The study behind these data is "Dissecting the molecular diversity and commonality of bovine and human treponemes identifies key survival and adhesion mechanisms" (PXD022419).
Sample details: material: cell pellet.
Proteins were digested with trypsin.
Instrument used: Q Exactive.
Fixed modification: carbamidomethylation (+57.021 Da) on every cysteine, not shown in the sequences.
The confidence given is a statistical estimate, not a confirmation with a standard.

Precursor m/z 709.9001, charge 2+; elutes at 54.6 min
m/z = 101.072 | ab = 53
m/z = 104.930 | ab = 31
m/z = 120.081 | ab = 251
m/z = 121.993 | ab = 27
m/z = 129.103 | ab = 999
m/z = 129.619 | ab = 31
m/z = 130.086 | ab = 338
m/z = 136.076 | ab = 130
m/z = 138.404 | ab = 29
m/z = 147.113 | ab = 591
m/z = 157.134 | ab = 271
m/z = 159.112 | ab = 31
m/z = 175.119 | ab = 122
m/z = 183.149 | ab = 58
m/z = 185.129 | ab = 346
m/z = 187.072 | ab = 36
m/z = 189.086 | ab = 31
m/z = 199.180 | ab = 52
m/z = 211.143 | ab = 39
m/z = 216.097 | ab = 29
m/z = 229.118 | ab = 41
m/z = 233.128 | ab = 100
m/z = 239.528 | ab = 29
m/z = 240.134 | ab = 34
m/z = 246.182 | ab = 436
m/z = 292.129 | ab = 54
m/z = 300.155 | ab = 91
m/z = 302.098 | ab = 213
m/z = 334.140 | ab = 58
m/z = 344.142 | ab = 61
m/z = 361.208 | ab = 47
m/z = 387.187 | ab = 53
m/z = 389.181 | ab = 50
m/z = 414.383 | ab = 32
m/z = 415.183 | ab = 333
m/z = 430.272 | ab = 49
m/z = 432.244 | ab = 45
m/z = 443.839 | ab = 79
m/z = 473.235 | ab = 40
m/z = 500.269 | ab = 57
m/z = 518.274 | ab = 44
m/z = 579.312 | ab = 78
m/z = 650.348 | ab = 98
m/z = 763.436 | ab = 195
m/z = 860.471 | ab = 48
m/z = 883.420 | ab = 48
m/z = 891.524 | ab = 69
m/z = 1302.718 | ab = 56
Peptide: LADDLKIAFADVK
Assignment confidence: 99%
Other candidates: none close
Molecular formula: C65H107N15O20; Calculated monoisotopic mass: 1417.7817 Da; Precursor mass error: +2.8 ppm; Cleavages seen: 11 of 12; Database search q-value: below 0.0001; Protein: Pyruvate, phosphate dikinase (ppdK, A0A0B7GVS2)
Fragment assignments: imm(F) (120.081); y1-H2O (129.103); y1-NH3 (130.086); y1 (147.113); a2 (157.134); b2 (185.129); int. AD (187.072); int. DL (229.118); y2 (246.182); b3 (300.155); int. ADD (302.098); int. FAD (334.140); int. DDL (344.142); y3 (361.208); a4 (387.187); b4 (415.183); y4 (432.244); y5 (579.312); y6 (650.348); y7 (763.436); y8 (891.524)